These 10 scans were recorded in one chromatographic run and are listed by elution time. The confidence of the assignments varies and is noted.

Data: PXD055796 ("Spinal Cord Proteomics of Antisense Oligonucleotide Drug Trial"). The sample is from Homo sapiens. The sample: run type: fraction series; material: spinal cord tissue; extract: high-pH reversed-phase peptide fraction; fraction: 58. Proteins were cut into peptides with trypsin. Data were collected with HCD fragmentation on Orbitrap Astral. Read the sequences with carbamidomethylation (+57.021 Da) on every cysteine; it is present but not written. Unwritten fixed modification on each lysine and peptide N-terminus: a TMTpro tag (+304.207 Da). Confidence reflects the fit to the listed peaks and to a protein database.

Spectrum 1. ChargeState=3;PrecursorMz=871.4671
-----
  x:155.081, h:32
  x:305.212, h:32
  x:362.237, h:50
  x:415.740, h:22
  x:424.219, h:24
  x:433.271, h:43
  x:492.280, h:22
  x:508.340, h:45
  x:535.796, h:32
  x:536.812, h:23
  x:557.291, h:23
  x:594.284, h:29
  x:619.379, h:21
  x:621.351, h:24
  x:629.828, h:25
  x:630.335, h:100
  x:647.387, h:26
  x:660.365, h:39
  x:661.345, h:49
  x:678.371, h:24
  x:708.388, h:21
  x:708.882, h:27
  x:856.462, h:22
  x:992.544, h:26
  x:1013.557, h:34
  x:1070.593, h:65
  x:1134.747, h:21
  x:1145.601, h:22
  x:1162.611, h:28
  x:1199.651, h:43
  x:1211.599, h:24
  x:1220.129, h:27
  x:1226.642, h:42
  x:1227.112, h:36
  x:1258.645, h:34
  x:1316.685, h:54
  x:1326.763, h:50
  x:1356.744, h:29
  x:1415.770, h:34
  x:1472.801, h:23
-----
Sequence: GEP[+15.9949]GPVGVQGPP[+15.9949]GPAGEEGKR
Confidence: less likely, 35%
Close rivals: none of these - more likely than not, 65%
Observed mass: 2611.379 Da
Peak assignments: 305.212 intact tag; 362.237 b1; 661.345 b4; 1013.557 b8

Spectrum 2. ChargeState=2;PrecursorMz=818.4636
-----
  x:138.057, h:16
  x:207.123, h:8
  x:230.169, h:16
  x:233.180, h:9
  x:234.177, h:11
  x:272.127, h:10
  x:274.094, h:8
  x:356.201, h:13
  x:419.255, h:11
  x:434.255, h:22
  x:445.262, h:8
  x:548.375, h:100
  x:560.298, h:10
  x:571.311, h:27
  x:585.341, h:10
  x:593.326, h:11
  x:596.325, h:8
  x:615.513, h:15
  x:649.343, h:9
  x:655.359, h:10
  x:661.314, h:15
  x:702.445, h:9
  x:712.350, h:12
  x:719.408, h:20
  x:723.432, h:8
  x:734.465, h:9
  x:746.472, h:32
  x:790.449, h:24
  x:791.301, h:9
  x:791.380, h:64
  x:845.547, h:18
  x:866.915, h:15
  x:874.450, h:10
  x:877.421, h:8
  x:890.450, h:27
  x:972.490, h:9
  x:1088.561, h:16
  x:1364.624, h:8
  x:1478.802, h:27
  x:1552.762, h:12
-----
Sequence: EGQGDVPTPK
Confidence: about even, 40%
Close rivals: none of these - about even, 60%
Observed mass: 1634.913 Da
Peak assignments: 434.255 b1; 548.375 y2; 593.326 y9-NH3^2; 746.472 y4; 791.380 b5; 845.547 y5; 890.450 b6; 1088.561 b8

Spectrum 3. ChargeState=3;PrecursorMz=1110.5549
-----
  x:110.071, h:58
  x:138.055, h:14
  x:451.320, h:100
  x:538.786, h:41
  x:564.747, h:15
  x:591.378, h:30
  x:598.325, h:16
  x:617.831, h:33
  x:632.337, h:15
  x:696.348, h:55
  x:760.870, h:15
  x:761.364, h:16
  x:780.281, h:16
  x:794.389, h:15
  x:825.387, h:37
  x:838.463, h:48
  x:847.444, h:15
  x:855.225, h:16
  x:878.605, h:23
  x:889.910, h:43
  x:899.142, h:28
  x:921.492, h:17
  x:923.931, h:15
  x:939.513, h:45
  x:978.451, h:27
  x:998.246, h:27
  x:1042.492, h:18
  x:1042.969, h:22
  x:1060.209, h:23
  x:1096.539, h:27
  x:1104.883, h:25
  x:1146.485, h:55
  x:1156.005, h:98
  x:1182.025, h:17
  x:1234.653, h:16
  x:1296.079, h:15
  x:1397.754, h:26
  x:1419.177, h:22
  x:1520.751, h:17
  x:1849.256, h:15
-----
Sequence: EYLQTHWEEEECQQDVSLLR[+0.9840]K
Confidence: about even, 40%
Close rivals: none of these - about even, 60%
Observed mass: 3328.643 Da
Peak assignments: 110.071 imm(H); 451.320 y1; 538.786 b6^2; 591.378 y2-NH3; 696.348 b8^2; 760.870 b9^2; 825.387 b10^2; 838.463 b4; 889.910 b11^2; 921.492 b5-H2O; 939.513 b5; 1104.883 precursor-NH3^3; 1146.485 b15-H2O^2; 1296.079 b18-H2O^2

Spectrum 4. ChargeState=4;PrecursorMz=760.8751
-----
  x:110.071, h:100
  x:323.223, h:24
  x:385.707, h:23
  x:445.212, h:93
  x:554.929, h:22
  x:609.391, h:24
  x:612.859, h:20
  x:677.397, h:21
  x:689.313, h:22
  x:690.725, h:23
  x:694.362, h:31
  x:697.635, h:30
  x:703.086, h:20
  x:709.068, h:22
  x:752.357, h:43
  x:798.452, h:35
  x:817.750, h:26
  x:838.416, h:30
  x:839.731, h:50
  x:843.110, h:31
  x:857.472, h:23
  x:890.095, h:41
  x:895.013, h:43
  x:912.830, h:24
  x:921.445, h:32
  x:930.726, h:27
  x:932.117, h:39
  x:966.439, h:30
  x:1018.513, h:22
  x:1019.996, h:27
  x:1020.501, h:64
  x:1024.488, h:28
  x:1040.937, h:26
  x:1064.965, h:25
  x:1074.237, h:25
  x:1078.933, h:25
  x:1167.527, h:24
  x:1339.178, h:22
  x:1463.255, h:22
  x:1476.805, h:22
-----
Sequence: TEGCHIYLSEDALDCEIVSAK with a sodium ion in place of a proton (+21.982 Da); the site is not settled
Confidence: less likely, 35%
Close rivals: none of these - more likely than not, 65%
Observed mass: 3039.471 Da
Peak assignments: 110.071 imm(H); 445.212 b5^2; 609.391 y3; 752.357 b4; 838.416 y12^2; 1019.996 y15^2; 1020.501 y15^2 M+1

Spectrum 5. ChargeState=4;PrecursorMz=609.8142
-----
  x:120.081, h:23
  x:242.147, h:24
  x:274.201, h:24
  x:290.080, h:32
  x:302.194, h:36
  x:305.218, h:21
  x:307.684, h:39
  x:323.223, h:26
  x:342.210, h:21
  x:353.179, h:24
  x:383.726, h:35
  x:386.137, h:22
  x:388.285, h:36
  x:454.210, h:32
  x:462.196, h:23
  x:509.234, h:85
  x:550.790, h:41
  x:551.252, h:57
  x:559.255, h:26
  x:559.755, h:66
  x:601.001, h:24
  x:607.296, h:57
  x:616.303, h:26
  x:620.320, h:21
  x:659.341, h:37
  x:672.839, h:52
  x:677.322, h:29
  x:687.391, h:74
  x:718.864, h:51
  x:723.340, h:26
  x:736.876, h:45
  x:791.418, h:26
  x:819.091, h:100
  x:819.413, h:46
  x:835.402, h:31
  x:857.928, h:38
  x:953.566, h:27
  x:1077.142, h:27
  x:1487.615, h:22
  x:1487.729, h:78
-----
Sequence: EADEMHTLLQLECE[-18.0106]K
Confidence: about even, 60%
Close rivals: EADEMHTLLQLE[-18.0106]CEK - less likely, 30%
The site of the modification is ambiguous.
Species: Homo sapiens
Observed mass: 2435.228 Da
Peak assignments (top candidate): 353.179 y3-NH3^2; 509.234 b6^2; 559.755 b7^2; 607.296 b8-H2O^2; 616.303 b8^2; 620.320 b3; 672.839 b9^2; 736.876 b10^2; 857.928 b12^2

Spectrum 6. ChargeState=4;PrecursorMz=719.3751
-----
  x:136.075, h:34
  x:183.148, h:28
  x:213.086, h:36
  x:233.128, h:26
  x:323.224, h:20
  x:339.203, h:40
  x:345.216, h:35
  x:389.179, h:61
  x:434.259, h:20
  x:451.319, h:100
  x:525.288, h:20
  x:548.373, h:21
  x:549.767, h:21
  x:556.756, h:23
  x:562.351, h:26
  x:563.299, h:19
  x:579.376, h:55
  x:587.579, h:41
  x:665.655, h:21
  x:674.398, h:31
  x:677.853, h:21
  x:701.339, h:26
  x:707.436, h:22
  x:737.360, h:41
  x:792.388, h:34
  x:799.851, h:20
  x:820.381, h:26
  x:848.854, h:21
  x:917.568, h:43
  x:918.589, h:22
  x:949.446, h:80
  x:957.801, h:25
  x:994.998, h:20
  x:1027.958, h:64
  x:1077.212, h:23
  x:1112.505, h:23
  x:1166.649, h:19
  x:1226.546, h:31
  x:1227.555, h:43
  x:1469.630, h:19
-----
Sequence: EESSPDYNPYQGVSVPLQQK picked at isotope +1
Confidence: almost certain, 99%
PTMs: only the fixed ones
Species: Homo sapiens
Observed mass: 2873.471 Da (M+1 peak)
Peak assignments: 136.075 imm(Y); 339.203 internal PLQ; 389.179 internal PYQ; 434.259 b1; 451.319 y1; 562.351 y2-NH3; 563.299 b2; 579.376 y2; 707.436 y3; 737.360 b4; 917.568 y5; 949.446 b6; 1112.505 b7; 1226.546 b8; 1227.555 b8 M+1; 1469.630 b10-NH3

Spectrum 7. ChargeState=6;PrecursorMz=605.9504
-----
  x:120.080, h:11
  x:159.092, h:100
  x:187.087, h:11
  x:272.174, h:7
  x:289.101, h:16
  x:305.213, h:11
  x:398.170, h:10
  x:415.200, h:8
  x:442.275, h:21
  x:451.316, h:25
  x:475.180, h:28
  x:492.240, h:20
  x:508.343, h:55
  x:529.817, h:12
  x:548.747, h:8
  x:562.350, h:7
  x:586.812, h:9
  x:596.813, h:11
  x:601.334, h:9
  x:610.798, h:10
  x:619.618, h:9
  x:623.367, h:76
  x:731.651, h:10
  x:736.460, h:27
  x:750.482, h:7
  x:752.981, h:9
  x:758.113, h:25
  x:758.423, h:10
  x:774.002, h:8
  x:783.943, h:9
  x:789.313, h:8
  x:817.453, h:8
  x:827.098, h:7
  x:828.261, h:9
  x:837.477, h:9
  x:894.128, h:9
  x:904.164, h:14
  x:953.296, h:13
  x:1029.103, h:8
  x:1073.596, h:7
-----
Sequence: HPEAEDPSAEHPWCAWDICEAWAEK picked at isotope +1
Confidence: about even, 60%
Close rivals: none of these - about even, 40%
Observed mass: 3629.659 Da (M+1 peak)
Peak assignments: 159.092 imm(W); 305.213 intact tag; 442.275 b1; 451.316 y1; 492.240 b6^2; 562.350 y2-H2O; 610.798 b9-H2O^2; 774.002 b17^3; 837.477 y4

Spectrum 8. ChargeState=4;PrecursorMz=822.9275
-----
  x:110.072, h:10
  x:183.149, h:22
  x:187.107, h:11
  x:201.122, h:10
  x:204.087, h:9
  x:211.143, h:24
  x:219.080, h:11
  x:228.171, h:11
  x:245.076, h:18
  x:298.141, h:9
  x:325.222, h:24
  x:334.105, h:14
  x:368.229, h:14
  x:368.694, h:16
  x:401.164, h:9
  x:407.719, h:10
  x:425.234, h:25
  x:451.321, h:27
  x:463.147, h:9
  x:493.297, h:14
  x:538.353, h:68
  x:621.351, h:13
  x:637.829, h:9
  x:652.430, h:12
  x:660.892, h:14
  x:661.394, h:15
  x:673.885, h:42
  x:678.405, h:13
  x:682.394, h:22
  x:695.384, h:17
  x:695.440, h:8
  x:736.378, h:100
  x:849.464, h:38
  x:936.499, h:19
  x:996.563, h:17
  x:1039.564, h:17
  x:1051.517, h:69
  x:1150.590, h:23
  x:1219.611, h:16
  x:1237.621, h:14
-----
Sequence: STQDLSDVSMDEVGIPLRN[+0.9840]TERSK picked at isotope +2
Confidence: more likely than not, 80%
Close rivals: STQDLSDVSMDEVGIPLRNTERSK picked at isotope +3 - less likely, 5%
A deamidated peptide is hard to tell from a heavier isotope of the unmodified one.
Species: Homo sapiens
Observed mass: 3287.681 Da (M+2 peak)
Peak assignments (top candidate): 183.149 internal IP-CO; 187.107 internal VS; 201.122 internal LS; 211.143 internal IP; 219.080 internal SM; 245.076 internal DE; 334.105 internal SMD; 401.164 internal DEVG; 451.321 y1; 463.147 internal SMDE; 493.297 b2; 538.353 y2; 621.351 b3; 736.378 b4; 849.464 b5; 936.499 b6; 1039.564 y6; 1051.517 b7; 1150.590 b8; 1219.611 y19^2; 1237.621 b9

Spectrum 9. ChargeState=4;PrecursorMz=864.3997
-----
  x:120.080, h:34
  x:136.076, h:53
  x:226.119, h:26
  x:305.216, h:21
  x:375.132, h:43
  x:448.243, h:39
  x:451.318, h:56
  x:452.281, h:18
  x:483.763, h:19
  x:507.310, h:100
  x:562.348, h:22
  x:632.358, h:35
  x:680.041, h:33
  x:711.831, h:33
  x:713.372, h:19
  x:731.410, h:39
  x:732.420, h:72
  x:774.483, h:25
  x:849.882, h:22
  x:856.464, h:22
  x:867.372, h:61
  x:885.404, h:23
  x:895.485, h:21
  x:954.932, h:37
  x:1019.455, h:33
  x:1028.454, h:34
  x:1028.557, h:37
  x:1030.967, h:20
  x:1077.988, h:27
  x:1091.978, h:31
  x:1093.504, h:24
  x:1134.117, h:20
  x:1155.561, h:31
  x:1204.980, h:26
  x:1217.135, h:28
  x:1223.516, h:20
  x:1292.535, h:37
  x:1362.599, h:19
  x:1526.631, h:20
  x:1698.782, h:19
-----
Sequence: no confident match
Observed mass: 3453.570 Da

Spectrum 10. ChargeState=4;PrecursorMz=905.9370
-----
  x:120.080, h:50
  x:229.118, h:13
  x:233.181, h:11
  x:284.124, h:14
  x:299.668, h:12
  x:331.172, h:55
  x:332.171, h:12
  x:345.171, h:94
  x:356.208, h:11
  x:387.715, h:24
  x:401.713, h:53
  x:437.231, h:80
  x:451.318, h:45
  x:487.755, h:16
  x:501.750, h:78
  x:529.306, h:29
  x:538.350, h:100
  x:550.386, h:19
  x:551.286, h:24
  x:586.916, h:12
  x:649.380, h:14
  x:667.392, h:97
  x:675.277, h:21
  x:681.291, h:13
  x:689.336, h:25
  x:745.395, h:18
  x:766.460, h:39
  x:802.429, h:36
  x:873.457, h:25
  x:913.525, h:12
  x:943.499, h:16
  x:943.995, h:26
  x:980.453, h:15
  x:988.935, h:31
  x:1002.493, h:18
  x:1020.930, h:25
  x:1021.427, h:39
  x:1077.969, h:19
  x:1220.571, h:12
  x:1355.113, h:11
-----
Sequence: SHCIAEVENDEM[+15.9949]PADLPSLAADFVESK with a sodium ion in place of a proton (+21.982 Da) (unlocalised)
Confidence: less likely, 30%
Close rivals: SHCIAEVENDEMP[+15.9949]ADLPSLAADFVESK with a sodium ion in place of a proton (+21.982 Da); the site is not settled - less likely, 10%; none of these - about even, 60%
The site of the modification is ambiguous.
Observed mass: 3619.719 Da
Peak assignments (top candidate): 120.080 imm(F); 229.118 internal EV; 284.124 internal PAD; 345.171 b3^2; 401.713 b4^2; 437.231 b5^2; 451.318 y1; 501.750 b6^2; 529.306 b2; 538.350 y2; 551.286 b7^2; 649.380 y3-H2O; 667.392 y3; 689.336 b3; 766.460 y4; 873.457 b5; 913.525 y5; 1002.493 b6; 1020.930 b15^2; 1021.427 b15^2 M+1